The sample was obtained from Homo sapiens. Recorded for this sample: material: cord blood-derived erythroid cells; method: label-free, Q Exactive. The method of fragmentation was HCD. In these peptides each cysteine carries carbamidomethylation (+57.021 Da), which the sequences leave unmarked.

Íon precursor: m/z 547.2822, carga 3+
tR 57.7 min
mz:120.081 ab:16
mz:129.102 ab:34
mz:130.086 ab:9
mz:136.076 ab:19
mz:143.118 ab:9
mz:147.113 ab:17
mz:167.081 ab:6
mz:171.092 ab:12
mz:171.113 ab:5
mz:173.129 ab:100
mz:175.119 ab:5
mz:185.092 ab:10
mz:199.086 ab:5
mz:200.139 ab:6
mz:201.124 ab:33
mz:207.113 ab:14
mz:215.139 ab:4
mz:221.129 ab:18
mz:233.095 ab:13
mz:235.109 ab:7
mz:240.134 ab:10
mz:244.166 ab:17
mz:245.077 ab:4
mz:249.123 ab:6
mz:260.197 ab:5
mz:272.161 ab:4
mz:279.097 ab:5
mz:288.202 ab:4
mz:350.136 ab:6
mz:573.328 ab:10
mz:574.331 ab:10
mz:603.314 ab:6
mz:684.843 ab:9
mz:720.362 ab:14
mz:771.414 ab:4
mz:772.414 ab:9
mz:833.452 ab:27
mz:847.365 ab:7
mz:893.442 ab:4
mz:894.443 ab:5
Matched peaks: 129.102 -> y1-H2O; 130.086 -> y1-NH3; 136.076 -> imm Y; 147.113 -> y1; 173.129 -> a2; 201.124 -> b2; 207.113 -> internal AY-CO; 235.109 -> internal AY; 244.166 -> a3; 245.077 -> internal DE; 260.197 -> y2; 272.161 -> b3; 279.097 -> internal YD; 350.136 -> internal AYD; 603.314 -> y10²⁺; 684.843 -> y11²⁺; 720.362 -> y12²⁺; 833.452 -> y7
Best hit: SLAYDEKPNYQALK
Est. probability: 0.90
Modifications: none
Chemical formula: C74H114N18O24
Theoretical neutral mass: 1638.8253 Da
Backbone bonds with an ion: 6 of 13
Protein: Serine/threonine-protein kinase VRK2 (VRK2, Q86Y07)
Species: Homo sapiens
Observed mass: 1638.825 Da
Order not fixed by the main ion series: S1-L2, D5-K7, P8-A12